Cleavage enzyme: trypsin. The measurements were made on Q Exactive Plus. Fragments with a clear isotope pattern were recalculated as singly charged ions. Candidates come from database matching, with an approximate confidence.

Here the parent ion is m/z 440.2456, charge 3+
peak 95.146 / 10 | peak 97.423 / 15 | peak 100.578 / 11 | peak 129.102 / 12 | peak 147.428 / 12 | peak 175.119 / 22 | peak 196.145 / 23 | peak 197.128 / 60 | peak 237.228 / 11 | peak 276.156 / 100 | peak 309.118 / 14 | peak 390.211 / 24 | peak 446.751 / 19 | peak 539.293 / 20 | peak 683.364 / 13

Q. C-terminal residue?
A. Arginine (R).

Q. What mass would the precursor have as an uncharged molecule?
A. Applying (m/z − 1.00728) × 3 yields 1317.715 Da.

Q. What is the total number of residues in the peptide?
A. Peptide length = 11 residues.

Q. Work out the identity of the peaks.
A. 175.119 = y1, 276.156 = y4^2+, 390.211 = y6^2+, 446.751 = y7^2+, 539.293 = y9^2+

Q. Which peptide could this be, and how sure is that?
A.
  QLNALLDGYRR	0.99

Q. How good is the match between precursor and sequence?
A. The calculated m/z comes out at 440.2457, for an error of -0.3 ppm.

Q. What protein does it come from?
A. Putative anaerobic ribonucleoside-triphosphate reductase (NVIE_020280, A0A060HM85), residues 380 to 390.